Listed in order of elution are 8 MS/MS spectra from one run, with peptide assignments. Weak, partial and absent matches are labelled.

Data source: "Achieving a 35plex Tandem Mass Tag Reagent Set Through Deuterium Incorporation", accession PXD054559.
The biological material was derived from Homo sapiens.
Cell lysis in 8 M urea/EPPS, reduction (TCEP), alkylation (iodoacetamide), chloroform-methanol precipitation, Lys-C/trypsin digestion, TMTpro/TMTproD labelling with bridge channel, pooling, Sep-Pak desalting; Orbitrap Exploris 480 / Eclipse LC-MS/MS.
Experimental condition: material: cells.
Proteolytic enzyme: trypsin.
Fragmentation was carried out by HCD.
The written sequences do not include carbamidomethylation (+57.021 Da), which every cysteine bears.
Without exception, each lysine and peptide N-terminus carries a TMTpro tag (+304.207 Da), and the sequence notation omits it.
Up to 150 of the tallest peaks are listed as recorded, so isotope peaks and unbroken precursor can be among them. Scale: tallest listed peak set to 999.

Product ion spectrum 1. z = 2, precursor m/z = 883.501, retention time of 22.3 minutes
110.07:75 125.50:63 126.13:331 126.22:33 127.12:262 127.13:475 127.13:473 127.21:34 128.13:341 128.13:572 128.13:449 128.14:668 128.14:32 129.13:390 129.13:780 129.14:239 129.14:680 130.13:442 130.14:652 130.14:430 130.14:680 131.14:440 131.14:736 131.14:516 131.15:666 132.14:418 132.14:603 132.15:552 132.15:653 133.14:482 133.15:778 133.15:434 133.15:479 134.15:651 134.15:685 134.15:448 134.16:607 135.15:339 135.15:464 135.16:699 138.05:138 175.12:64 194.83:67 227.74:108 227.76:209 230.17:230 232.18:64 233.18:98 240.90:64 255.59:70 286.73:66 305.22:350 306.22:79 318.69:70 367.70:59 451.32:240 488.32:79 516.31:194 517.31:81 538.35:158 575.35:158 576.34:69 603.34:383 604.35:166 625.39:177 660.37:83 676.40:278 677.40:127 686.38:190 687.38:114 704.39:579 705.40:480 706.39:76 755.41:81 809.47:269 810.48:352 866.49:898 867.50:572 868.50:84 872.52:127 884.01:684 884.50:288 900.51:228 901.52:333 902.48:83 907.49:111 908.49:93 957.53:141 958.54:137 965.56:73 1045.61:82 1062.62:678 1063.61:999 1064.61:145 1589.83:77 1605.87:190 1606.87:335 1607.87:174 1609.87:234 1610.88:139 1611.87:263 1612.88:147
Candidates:
#1 PNSTPVGPSSSK [99%]
Calculated mass: 1764.9867 Da
Share of listed intensity explained: 80%
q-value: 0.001
What each peak is: reporter ion (126.13) | reporter ion (127.12) | reporter ion (127.13) | reporter ion (127.13) | reporter ion (128.13) | reporter ion (128.13) | reporter ion (128.13) | reporter ion (128.14) | reporter ion (128.14) | reporter ion (129.13) | reporter ion (129.13) | reporter ion (129.14) | reporter ion (129.14) | reporter ion (130.13) | reporter ion (130.14) | reporter ion (130.14) | reporter ion (130.14) | reporter ion (131.14) | reporter ion (131.14) | reporter ion (131.14) | reporter ion (131.15) | reporter ion (132.14) | reporter ion (132.14) | reporter ion (132.15) | reporter ion (132.15) | reporter ion (133.14) | reporter ion (133.15) | reporter ion (133.15) | reporter ion (133.15) | reporter ion (134.15) | reporter ion (134.15) | reporter ion (134.15) | reporter ion (134.16) | reporter ion (135.15) | reporter ion (135.15) | reporter ion (135.16) | tag ion (305.22) | tag ion isotope (306.22) | y1+ (451.32) | b2+ (516.31) | b2+ isotope (517.31) | y2+ (538.35) | a3+ (575.35) | b3+ (603.34) | b3+ isotope (604.35) | y3+ (625.39) | a4+ (676.40) | a4+ isotope (677.40) | b4-H2O+ (686.38) | b4-H2O+ isotope (687.38) | b4+ (704.39) | b4+ isotope (705.40) | b4+ 2nd isotope (706.39) | y5+ (809.47) | y6+ (866.49) | y6+ isotope (867.50) | y6+ 2nd isotope (868.50) | a6+ (872.52) | b6+ (900.51) | b7+ (957.53) | b7+ isotope (958.54) | y7+ (965.56) | y8+ (1062.62)

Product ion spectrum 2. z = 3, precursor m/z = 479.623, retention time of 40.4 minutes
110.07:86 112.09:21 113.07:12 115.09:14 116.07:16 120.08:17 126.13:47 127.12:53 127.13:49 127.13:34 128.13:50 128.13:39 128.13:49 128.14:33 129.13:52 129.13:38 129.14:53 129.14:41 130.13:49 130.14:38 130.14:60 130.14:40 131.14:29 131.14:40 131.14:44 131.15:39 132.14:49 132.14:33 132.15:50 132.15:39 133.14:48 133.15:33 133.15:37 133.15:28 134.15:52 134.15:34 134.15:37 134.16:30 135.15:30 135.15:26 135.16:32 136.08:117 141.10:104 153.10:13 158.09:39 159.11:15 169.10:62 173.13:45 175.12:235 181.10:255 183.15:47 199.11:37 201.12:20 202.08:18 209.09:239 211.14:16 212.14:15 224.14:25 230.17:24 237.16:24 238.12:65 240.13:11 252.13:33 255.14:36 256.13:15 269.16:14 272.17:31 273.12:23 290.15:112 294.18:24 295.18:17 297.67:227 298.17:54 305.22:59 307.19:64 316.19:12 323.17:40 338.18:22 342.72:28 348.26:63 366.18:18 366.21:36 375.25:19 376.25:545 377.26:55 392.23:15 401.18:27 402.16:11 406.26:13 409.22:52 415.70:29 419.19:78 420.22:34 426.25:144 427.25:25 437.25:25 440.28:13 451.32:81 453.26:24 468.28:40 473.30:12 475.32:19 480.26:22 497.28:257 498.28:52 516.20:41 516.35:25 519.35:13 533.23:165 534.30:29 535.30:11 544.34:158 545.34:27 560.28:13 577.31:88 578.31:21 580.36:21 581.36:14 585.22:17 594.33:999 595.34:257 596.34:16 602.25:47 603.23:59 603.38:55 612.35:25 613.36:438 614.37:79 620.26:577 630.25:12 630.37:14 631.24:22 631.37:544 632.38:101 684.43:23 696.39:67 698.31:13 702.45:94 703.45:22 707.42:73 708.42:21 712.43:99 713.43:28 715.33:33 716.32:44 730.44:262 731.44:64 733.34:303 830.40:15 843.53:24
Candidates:
#1 APASVLPAAT(-18.01)PR [90%]
Calculated mass: 1435.8472 Da
Share of listed intensity explained: 72%
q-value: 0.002
What each peak is: immonium R-NH3 (112.09) | reporter ion (126.13) | reporter ion (127.12) | reporter ion (127.13) | reporter ion (127.13) | reporter ion (128.13) | reporter ion (128.13) | reporter ion (128.13) | reporter ion (128.14) | reporter ion (129.13) | reporter ion (129.13) | reporter ion (129.14) | reporter ion (129.14) | reporter ion (130.13) | reporter ion (130.14) | reporter ion (130.14) | reporter ion (130.14) | reporter ion (131.14) | reporter ion (131.14) | reporter ion (131.14) | reporter ion (131.15) | reporter ion (132.14) | reporter ion (132.14) | reporter ion (132.15) | reporter ion (132.15) | reporter ion (133.14) | reporter ion (133.15) | reporter ion (133.15) | reporter ion (133.15) | reporter ion (134.15) | reporter ion (134.15) | reporter ion (134.15) | reporter ion (134.16) | reporter ion (135.15) | reporter ion (135.15) | reporter ion (135.16) | int PA-CO (141.10) | int T(-18.01)P-CO (153.10) | y1-NH3+ (158.09) | int PA (169.10) | y1+ (175.12) | int T(-18.01)P (181.10) | int LP-CO (183.15) | int LP (211.14) | int PAS-H2O (238.12) | int PAA (240.13) | int AT(-18.01)P (252.13) | y2-NH3+ (255.14) | int PAS (256.13) | y2+ (272.17) | y6++ (297.67) | y6++ isotope (298.17) | tag ion (305.22) | int PAAT(-18.01) (323.17) | y3-NH3+ (338.18) | a1+ (348.26) | b1+ (376.25) | b1+ isotope (377.26) | y4-NH3+ (409.22) | int PAAT(-18.01)P (420.22) | y4+ (426.25) | y4+ isotope (427.25) | int PASVL (468.28) | b2+ (473.30) | y5+ (497.28) | y5+ isotope (498.28) | a3+ (516.35) | b3+ (544.34) | b3+ isotope (545.34) | y6-NH3+ (577.31) | y6-NH3+ isotope (578.31) | y6+ (594.33) | y6+ isotope (595.34) | y6+ 2nd isotope (596.34) | a4+ (603.38) | b4-H2O+ (613.36) | b4-H2O+ isotope (614.37) | b4+ (631.37) | b4+ isotope (632.38) | a5+ (702.45) | a5+ isotope (703.45) | y7+ (707.42) | y7+ isotope (708.42) | b5-H2O+ (712.43) | b5-H2O+ isotope (713.43) | b5+ (730.44) | b5+ isotope (731.44) | b6+ (843.53)

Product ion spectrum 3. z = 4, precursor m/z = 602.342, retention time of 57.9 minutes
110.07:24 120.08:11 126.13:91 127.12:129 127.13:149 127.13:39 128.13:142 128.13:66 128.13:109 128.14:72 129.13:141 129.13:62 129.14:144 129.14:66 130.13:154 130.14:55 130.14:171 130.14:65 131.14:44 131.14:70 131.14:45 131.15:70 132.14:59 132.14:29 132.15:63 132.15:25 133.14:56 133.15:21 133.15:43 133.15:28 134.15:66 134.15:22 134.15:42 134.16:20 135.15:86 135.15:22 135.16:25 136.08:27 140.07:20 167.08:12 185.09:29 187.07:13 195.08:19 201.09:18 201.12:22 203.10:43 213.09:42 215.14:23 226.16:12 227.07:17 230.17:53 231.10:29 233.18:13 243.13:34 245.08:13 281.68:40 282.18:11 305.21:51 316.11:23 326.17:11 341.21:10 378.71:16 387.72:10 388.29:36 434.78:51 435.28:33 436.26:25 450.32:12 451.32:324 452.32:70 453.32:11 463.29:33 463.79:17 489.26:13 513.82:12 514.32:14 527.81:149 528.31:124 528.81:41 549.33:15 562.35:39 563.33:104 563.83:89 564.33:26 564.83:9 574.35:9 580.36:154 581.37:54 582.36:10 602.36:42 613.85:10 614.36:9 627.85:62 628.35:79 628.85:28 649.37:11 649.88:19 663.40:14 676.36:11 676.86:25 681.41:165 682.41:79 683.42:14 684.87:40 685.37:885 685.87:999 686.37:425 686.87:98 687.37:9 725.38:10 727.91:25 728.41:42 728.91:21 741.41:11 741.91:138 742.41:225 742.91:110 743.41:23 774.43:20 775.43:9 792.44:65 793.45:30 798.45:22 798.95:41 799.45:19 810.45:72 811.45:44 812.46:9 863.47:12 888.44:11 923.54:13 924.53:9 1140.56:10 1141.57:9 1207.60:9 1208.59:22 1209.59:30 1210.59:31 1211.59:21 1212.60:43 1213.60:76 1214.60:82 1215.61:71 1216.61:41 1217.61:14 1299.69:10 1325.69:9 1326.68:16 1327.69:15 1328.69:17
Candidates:
#1 MKGEAEDILETEK picked at isotope +1 [99%]
Calculated mass: 2404.3341 Da
Share of listed intensity explained: 87%
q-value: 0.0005
What each peak is: reporter ion (126.13) | reporter ion (127.12) | reporter ion (127.13) | reporter ion (127.13) | reporter ion (128.13) | reporter ion (128.13) | reporter ion (128.13) | reporter ion (128.14) | reporter ion (129.13) | reporter ion (129.13) | reporter ion (129.14) | reporter ion (129.14) | reporter ion (130.13) | reporter ion (130.14) | reporter ion (130.14) | reporter ion (130.14) | reporter ion (131.14) | reporter ion (131.14) | reporter ion (131.14) | reporter ion (131.15) | reporter ion (132.14) | reporter ion (132.14) | reporter ion (132.15) | reporter ion (132.15) | reporter ion (133.14) | reporter ion (133.15) | reporter ion (133.15) | reporter ion (133.15) | reporter ion (134.15) | reporter ion (134.15) | reporter ion (134.15) | reporter ion (134.16) | reporter ion (135.15) | reporter ion (135.15) | reporter ion (135.16) | int GE (187.07) | int EA (201.09) | int ET-CO (203.10) | int ET-H2O (213.09) | int LE-CO (215.14) | y1++ (226.16) | int ED-H2O (227.07) | int ET (231.10) | int LE (243.13) | int ED (245.08) | y2-H2O++ (281.68) | y2-H2O++ isotope (282.18) | tag ion (305.21) | int AED (316.11) | y3++ (341.21) | b2++ (434.78) | b2++ isotope (435.28) | b1+ (436.26) | y1+ (451.32) | y1+ isotope (452.32) | y1+ 2nd isotope (453.32) | b3++ (463.29) | b3++ isotope (463.79) | b4++ (527.81) | b4++ isotope (528.31) | b4++ 2nd isotope (528.81) | y2-H2O+ (562.35) | b5++ (563.33) | b5++ isotope (563.83) | b5++ 2nd isotope (564.33) | b5++ 3rd isotope (564.83) | y2+ (580.36) | y2+ isotope (581.37) | y2+ 2nd isotope (582.36) | b6++ (627.85) | b6++ isotope (628.35) | b6++ 2nd isotope (628.85) | y3-H2O+ (663.40) | y9++ (676.36) | y9++ isotope (676.86) | y3+ (681.41) | y3+ isotope (682.41) | y3+ 2nd isotope (683.42) | b7++ (685.37) | b7++ isotope (685.87) | b7++ 2nd isotope (686.37) | b7++ 3rd isotope (686.87) | b8++ (741.91) | b8++ isotope (742.41) | b8++ 2nd isotope (742.91) | b8++ 3rd isotope (743.41) | y4-H2O+ (792.44) | y4-H2O+ isotope (793.45) | b9++ (798.45) | b9++ isotope (798.95) | b9++ 2nd isotope (799.45) | y4+ (810.45) | y4+ isotope (811.45) | y4+ 2nd isotope (812.46) | y5+ (923.54) | y5+ isotope (924.53)

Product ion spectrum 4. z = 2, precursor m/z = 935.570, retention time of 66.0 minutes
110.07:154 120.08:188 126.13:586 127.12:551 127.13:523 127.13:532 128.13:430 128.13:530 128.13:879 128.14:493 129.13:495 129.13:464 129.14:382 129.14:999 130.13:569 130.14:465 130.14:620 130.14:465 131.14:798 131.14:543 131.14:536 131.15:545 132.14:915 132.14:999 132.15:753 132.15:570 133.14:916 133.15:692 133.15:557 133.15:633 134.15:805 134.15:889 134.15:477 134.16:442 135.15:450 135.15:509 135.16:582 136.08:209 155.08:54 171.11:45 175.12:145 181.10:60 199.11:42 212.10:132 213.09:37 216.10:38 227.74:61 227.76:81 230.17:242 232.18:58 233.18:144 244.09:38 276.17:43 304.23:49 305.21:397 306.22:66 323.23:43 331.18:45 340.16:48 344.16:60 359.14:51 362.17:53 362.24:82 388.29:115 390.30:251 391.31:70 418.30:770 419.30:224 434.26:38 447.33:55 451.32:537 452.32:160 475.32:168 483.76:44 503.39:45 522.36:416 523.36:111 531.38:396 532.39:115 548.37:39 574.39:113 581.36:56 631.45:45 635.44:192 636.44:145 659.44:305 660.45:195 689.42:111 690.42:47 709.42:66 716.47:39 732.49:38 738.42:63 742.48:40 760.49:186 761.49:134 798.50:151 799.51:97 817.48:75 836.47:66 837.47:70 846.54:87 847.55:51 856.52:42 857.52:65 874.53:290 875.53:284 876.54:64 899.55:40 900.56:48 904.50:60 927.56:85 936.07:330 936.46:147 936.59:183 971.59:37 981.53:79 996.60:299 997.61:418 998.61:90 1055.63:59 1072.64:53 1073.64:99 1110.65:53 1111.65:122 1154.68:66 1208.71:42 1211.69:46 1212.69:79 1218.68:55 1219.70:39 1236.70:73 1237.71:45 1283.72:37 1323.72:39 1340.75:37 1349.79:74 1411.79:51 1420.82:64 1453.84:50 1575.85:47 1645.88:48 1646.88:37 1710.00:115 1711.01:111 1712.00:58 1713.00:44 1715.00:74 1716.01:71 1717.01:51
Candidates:
#1 LLQTNPTYLAK [99%]
Calculated mass: 1869.1221 Da
Share of listed intensity explained: 83%
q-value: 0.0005
What each peak is: reporter ion (126.13) | reporter ion (127.12) | reporter ion (127.13) | reporter ion (127.13) | reporter ion (128.13) | reporter ion (128.13) | reporter ion (128.13) | reporter ion (128.14) | reporter ion (129.13) | reporter ion (129.13) | reporter ion (129.14) | reporter ion (129.14) | reporter ion (130.13) | reporter ion (130.14) | reporter ion (130.14) | reporter ion (130.14) | reporter ion (131.14) | reporter ion (131.14) | reporter ion (131.14) | reporter ion (131.15) | reporter ion (132.14) | reporter ion (132.14) | reporter ion (132.15) | reporter ion (132.15) | reporter ion (133.14) | reporter ion (133.15) | reporter ion (133.15) | reporter ion (133.15) | reporter ion (134.15) | reporter ion (134.15) | reporter ion (134.15) | reporter ion (134.16) | reporter ion (135.15) | reporter ion (135.15) | reporter ion (135.16) | immonium Y (136.08) | int PT-CO (171.11) | int PT-H2O (181.10) | int PT (199.11) | int NP (212.10) | int TN (216.10) | tag ion (305.21) | tag ion isotope (306.22) | int QTN (344.16) | int PTY (362.17) | a1+ (390.30) | a1+ isotope (391.31) | b1+ (418.30) | b1+ isotope (419.30) | y1+ (451.32) | y1+ isotope (452.32) | a2+ (503.39) | y2+ (522.36) | y2+ isotope (523.36) | b2+ (531.38) | b2+ isotope (532.39) | a3+ (631.45) | y3+ (635.44) | y3+ isotope (636.44) | b3+ (659.44) | b3+ isotope (660.45) | a4+ (732.49) | b4-H2O+ (742.48) | b4+ (760.49) | b4+ isotope (761.49) | y4+ (798.50) | y4+ isotope (799.51) | a5+ (846.54) | a5+ isotope (847.55) | b5-H2O+ (856.52) | b5+ (874.53) | b5+ isotope (875.53) | b5+ 2nd isotope (876.54) | y5+ (899.55) | b6+ (971.59) | y6+ (996.60) | b7+ (1072.64) | y7+ (1110.65) | y8+ (1211.69)

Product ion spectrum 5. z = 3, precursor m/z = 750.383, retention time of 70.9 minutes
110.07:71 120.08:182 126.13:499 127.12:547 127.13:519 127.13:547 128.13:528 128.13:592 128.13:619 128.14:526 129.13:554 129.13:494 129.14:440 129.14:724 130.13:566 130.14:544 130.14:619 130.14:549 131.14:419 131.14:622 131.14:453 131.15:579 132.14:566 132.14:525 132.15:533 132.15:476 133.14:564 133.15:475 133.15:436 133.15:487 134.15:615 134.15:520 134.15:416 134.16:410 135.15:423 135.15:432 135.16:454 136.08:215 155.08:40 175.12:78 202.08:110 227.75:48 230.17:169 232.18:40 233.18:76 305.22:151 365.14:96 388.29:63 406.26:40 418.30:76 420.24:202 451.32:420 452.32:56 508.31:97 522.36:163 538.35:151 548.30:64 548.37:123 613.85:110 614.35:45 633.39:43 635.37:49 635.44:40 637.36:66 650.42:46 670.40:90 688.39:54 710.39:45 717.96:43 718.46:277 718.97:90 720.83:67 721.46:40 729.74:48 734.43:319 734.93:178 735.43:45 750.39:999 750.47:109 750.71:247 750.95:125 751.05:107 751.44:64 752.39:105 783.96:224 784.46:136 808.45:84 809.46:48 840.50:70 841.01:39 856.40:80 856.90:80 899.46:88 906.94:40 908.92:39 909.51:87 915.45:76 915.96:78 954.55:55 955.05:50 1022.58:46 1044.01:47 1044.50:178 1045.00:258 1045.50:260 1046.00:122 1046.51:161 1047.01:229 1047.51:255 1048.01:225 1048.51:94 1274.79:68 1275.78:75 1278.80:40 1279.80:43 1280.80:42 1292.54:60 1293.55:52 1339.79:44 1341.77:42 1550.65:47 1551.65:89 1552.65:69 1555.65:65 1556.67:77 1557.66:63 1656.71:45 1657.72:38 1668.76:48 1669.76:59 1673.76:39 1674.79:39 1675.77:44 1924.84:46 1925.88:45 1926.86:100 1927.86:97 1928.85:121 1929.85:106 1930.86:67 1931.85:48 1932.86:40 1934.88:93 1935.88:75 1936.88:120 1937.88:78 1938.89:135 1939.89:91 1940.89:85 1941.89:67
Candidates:
#1 DQFGFINYEVGDSK and a sodium ion in place of a proton (+21.982 Da), position not fixed by the fragments [90%]
What each peak is: immonium F (120.08) | reporter ion (126.13) | reporter ion (127.12) | reporter ion (127.13) | reporter ion (127.13) | reporter ion (128.13) | reporter ion (128.13) | reporter ion (128.13) | reporter ion (128.14) | reporter ion (129.13) | reporter ion (129.13) | reporter ion (129.14) | reporter ion (129.14) | reporter ion (130.13) | reporter ion (130.14) | reporter ion (130.14) | reporter ion (130.14) | reporter ion (131.14) | reporter ion (131.14) | reporter ion (131.14) | reporter ion (131.15) | reporter ion (132.14) | reporter ion (132.14) | reporter ion (132.15) | reporter ion (132.15) | reporter ion (133.14) | reporter ion (133.15) | reporter ion (133.15) | reporter ion (133.15) | reporter ion (134.15) | reporter ion (134.15) | reporter ion (134.15) | reporter ion (134.16) | reporter ion (135.15) | reporter ion (135.15) | reporter ion (135.16) | immonium Y (136.08) | tag ion (305.22) | b1+ (420.24) | y1+ (451.32) | y1+ isotope (452.32) | y2+ (538.35) | b2+ (548.30) | y3-H2O+ (635.37) | y4+ (710.39) | b4+ (752.39) | b5+ (899.46) | y13-NH3++ (906.94) | y13++ (915.45) | y13++ isotope (915.96)

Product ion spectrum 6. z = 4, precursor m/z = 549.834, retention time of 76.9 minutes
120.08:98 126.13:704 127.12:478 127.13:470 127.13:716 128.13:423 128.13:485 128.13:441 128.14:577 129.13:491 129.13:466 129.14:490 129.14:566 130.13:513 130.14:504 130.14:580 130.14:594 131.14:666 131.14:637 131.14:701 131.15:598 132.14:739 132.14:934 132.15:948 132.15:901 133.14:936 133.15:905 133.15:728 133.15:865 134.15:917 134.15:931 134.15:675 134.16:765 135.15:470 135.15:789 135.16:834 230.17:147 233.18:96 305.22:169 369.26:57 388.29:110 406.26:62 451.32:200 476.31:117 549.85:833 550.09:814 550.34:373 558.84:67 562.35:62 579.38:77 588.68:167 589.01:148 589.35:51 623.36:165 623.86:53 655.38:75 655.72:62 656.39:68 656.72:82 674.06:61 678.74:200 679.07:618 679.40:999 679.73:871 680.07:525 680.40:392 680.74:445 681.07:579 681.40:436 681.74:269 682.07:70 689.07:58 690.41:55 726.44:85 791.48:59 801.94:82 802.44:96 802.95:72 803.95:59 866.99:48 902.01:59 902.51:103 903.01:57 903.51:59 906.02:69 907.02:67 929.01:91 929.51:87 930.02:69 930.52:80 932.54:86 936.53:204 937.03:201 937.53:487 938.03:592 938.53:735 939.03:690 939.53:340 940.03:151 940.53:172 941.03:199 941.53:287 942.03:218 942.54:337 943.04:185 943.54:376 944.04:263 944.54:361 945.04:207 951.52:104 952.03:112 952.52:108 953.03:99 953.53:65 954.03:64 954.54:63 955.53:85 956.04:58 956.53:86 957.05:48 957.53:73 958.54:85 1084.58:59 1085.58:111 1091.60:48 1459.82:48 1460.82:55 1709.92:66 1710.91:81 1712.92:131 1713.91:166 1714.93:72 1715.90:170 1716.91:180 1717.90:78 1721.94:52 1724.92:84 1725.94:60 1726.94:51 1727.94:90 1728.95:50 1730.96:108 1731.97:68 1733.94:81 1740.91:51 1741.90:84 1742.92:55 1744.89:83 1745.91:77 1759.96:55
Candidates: not identified

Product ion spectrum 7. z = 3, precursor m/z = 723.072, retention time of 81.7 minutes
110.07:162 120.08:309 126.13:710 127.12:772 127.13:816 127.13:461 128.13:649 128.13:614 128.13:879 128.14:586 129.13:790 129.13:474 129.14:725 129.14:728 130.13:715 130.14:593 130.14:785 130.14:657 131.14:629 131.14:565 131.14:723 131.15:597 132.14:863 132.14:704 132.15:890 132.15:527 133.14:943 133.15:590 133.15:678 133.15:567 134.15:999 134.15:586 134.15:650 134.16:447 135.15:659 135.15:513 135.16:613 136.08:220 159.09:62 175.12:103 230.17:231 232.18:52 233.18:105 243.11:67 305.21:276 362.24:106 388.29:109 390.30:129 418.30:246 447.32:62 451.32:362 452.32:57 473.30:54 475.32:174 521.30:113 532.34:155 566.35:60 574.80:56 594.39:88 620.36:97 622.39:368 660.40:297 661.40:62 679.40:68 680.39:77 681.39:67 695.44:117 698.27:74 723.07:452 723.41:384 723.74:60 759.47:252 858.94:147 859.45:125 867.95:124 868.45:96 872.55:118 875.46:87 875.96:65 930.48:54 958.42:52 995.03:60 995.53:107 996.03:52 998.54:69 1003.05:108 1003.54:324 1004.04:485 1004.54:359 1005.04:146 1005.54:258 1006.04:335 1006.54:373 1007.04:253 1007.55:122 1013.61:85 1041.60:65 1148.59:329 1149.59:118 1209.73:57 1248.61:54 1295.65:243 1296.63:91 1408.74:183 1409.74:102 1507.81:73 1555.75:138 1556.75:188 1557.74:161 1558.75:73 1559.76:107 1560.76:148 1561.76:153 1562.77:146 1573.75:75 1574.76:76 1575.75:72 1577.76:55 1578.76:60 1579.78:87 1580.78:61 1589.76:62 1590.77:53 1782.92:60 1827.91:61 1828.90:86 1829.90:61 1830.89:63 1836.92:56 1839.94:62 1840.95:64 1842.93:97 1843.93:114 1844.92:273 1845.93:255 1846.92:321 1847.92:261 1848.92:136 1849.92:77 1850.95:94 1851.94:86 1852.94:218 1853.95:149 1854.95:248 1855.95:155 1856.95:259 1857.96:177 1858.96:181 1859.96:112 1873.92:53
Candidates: not identified

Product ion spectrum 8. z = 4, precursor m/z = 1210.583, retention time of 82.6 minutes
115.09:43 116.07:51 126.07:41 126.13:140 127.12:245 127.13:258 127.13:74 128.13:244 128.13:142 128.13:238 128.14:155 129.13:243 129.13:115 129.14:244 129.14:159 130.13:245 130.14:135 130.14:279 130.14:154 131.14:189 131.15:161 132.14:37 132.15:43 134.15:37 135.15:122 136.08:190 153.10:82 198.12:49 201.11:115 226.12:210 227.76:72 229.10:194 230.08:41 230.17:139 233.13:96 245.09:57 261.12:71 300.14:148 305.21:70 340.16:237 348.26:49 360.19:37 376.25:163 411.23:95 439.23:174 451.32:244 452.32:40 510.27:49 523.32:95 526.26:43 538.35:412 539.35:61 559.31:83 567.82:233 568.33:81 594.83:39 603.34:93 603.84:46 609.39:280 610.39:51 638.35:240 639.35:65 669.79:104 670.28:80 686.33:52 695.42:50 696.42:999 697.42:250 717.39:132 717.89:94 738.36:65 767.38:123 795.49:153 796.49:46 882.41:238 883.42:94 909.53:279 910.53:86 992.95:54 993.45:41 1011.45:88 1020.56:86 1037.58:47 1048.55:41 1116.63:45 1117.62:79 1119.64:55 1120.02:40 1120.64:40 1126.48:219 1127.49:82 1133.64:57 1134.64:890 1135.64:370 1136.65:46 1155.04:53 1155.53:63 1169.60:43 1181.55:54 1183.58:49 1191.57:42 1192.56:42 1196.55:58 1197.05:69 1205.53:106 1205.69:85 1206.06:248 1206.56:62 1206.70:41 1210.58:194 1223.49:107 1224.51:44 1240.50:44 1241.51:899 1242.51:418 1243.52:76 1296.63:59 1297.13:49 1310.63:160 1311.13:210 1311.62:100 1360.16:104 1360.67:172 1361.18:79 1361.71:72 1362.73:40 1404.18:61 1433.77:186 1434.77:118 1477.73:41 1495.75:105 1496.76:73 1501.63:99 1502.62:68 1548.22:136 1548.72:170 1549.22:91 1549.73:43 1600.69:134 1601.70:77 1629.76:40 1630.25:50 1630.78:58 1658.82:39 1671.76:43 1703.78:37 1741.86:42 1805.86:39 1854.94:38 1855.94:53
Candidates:
#1 AFDEDEDDPYVPMRPGVATPLVSSSDYM(+15.99)PMAPQNVSASK picked at isotope +1 [99%]
Calculated mass: 4837.3058 Da
Share of listed intensity explained: 86%
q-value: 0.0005
What each peak is: reporter ion (126.13) | reporter ion (127.12) | reporter ion (127.13) | reporter ion (127.13) | reporter ion (128.13) | reporter ion (128.13) | reporter ion (128.13) | reporter ion (128.14) | reporter ion (129.13) | reporter ion (129.13) | reporter ion (129.14) | reporter ion (129.14) | reporter ion (130.13) | reporter ion (130.14) | reporter ion (130.14) | reporter ion (130.14) | reporter ion (131.14) | reporter ion (131.15) | reporter ion (132.14) | reporter ion (132.15) | reporter ion (134.15) | reporter ion (135.15) | immonium Y (136.08) | int PQ-CO (198.12) | int PM-CO (201.11) | int PQ (226.12) | int PM (229.10) | int PY-CO (233.13) | int M(+15.99)P (245.09) | int PY (261.12) | int PMA (300.14) | tag ion (305.21) | int PQN (340.16) | a1+ (348.26) | int PYV (360.19) | b1+ (376.25) | int PQNV (439.23) | y1+ (451.32) | y1+ isotope (452.32) | b2+ (523.32) | int PQNVS (526.26) | y2+ (538.35) | y2+ isotope (539.35) | y8-NH3++ (559.31) | y8++ (567.82) | y8++ isotope (568.33) | y9-NH3++ (594.83) | y9++ (603.34) | y9++ isotope (603.84) | y3+ (609.39) | y3+ isotope (610.39) | b3+ (638.35) | b3+ isotope (639.35) | y4+ (696.42) | y4+ isotope (697.42) | y11++ (717.39) | y11++ isotope (717.89) | b4+ (767.38) | y5+ (795.49) | y5+ isotope (796.49) | b5+ (882.41) | b5+ isotope (883.42) | y6+ (909.53) | y6+ isotope (910.53) | b14++ (992.95) | b14++ isotope (993.45) | b6+ (1011.45) | y7-NH3+ (1020.56) | y7+ (1037.58) | y8-H2O+ (1116.63) | y8-NH3+ (1117.62) | b7+ (1126.48) | b7+ isotope (1127.49) | y8+ (1134.64) | y8+ isotope (1135.64) | y8+ 2nd isotope (1136.65) | b18++ (1155.04) | b18++ isotope (1155.53) | b19-H2O++ (1196.55) | b19-H2O++ isotope (1197.05) | y9+ (1205.69) | precursor-NH3++++ (1206.06) | y9+ isotope (1206.70) | b8-H2O+ (1223.49) | b8+ (1241.51) | b8+ isotope (1242.51) | b8+ 2nd isotope (1243.52) | b21++ (1310.63) | b21++ isotope (1311.13) | b21++ 2nd isotope (1311.62) | b22++ (1360.16) | b22++ isotope (1360.67) | b22++ 2nd isotope (1361.18) | y11+ (1433.77) | y11+ isotope (1434.77) | b10+ (1501.63) | b10+ isotope (1502.62) | b26++ (1548.22) | b26++ isotope (1548.72) | b26++ 2nd isotope (1549.22) | b26++ 3rd isotope (1549.73) | b11+ (1600.69) | b11+ isotope (1601.70) | b27++ (1629.76) | b27++ isotope (1630.25) | y30-H2O++ (1741.86)